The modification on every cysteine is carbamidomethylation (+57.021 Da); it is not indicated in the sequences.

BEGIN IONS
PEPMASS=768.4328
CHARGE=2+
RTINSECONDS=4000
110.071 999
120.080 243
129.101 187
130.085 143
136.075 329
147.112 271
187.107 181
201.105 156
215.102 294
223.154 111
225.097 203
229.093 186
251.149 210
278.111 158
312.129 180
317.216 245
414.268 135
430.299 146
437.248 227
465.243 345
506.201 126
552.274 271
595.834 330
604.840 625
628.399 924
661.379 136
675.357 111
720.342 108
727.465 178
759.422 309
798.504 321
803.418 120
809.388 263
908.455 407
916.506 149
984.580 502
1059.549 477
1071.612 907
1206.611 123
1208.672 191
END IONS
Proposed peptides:
1. DVLHSWAVPTLGLK (0.99)
Mods: none
Chemical formula: C72H114N18O19
Explained intensity: 78%
Source protein: Cytochrome c oxidase subunit 2 (MT-CO2, P00403)
Position in protein: 158-171
Matched peaks:
  110.071 immonium H
  628.399 y6
  1071.612 y10
  604.840 y11++
  984.580 y9
  908.455 b8
  465.243 b4
  595.834 y11-H2O++
  798.504 y8
  759.422 precursor-H2O++
  215.102 b2
  147.112 y1
  552.274 b5
  809.388 b7
  317.216 y3
  437.248 a4
  251.149 int. LH
  225.097 int. HS
  1208.672 y11
  129.101 y1-H2O
  187.107 a2
  727.465 y7
  430.299 y4
  130.085 y1-NH3
  661.379 y12++
  223.154 int. LH-CO
  720.342 b6-H2O

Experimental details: The sample analysed here came from Homo sapiens. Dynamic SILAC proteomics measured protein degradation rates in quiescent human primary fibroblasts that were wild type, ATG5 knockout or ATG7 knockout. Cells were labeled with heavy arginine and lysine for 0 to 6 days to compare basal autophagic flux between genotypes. Sample details: strain: HCA2-hTert; material: primary fibroblasts; genotype: wild type; treatment: heavy SILAC labeling (13C6 Arg, 13C6 Lys); time: 4 days of labeling; medium: SILAC MEM with 15% dialyzed FBS; setting: confluent quiescent culture; fraction: 7. Fragmentation method: HCD.